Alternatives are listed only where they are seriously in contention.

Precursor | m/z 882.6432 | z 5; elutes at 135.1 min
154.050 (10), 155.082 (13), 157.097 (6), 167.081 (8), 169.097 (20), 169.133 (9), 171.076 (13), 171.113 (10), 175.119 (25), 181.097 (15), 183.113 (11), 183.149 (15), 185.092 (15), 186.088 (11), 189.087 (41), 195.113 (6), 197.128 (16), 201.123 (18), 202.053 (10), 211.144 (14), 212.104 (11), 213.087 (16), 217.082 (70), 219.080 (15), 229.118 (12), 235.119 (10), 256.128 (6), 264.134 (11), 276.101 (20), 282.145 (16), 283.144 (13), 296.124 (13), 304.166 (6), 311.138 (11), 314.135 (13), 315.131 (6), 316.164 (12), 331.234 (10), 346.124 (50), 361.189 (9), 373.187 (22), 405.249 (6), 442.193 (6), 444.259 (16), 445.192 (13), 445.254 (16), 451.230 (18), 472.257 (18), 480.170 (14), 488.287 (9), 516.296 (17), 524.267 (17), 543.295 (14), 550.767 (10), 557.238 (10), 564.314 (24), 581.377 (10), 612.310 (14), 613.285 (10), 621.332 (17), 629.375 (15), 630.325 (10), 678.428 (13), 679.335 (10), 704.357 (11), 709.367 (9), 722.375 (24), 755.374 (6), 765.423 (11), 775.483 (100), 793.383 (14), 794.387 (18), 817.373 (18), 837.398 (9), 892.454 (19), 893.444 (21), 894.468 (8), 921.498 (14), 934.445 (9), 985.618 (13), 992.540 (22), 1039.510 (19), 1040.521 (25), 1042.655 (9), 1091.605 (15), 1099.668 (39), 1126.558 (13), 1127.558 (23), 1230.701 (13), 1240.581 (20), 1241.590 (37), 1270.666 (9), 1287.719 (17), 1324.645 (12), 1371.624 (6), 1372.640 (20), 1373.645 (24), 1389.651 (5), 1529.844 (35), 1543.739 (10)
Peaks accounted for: 175.119 y1; 304.166 y2; 451.230 y3; 564.314 y4; 679.335 y5; 793.383 y6; 892.454 y7; 1039.510 y8; 1126.558 y9; 1240.581 y10; 1371.624 y11; 1324.645 y24-18^2+
Top candidate: [Carbamyl]-ESYSIYVYKVLKQVHPDTGISSKAMGIMNSFVNDIFER [0.90]
Calculated monoisotopic mass: 4408.1872 Da; Matched intensity: 11%; Cleavages seen: 11 of 37; Precursor neutral mass: 4408.180 Da
Probable second peptide in the scan: SEEVPAFGVASPPPLTDTPDTTANAEGDLPTTMGGPLPPHLALK [z=5] - 217.082 b2; 331.234 y3; 346.124 b3; 445.192 b4; 581.377 y5; 613.285 b6; 678.428 y6; 775.483 y7; 817.373 b8; 985.618 y9; 1099.668 y11; 1230.701 y12; 1529.844 y15

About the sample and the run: The biological material was derived from Homo sapiens. Conditions of this sample: strain: HEK-293; material: cells. Proteins were cut into peptides with trypsin. Fragmented by HCD.